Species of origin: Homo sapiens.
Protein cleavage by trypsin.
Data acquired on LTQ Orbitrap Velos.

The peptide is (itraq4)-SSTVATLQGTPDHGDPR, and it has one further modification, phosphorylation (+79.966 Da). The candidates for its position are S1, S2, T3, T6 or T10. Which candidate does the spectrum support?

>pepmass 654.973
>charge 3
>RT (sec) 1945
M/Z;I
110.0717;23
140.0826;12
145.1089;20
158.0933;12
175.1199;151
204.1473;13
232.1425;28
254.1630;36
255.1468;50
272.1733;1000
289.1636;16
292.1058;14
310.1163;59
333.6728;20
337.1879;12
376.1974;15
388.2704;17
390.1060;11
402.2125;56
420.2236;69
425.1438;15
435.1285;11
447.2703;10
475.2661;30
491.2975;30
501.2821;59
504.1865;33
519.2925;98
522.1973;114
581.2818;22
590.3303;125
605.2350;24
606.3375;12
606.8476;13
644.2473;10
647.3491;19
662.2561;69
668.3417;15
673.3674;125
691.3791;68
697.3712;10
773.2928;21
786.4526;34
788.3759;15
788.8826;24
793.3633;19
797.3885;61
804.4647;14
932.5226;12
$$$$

It is on T10, making the peptide (itraq4)-SSTVATLQGT(ph)PDHGDPR. For b6 at 691.3791, b7 at 804.4647 and b8 at 932.5226, T10 gives a match and placement on T6 gives none. For b3 at 420.2236, b4 at 519.2925 and b5 at 590.3303, T10 gives a match and placement on T3 gives none. Fits T10, not S2: b3 at 420.2236, b4 at 519.2925 and b5 at 590.3303.

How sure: high, 99%
Assigned peaks:
175.1199  y1
272.1733  y2
581.2818  y5
793.3633  y7
232.1425  b1
420.2236  b3
519.2925  b4
590.3303  b5
691.3791  b6
804.4647  b7
932.5226  b8
158.0933  y1-NH3
254.1630  y2-H2O
255.1468  y2-NH3
402.2125  b3-H2O
501.2821  b4-H2O
673.3674  b6-H2O
786.4526  b7-H2O
797.3885  b15-H3PO4(2+)
204.1473  a1
491.2975  a4
310.1163  DHG internal
425.1438  DHGD internal
522.1973  PDHGD internal
110.0717  imm(H)
145.1089  whole tag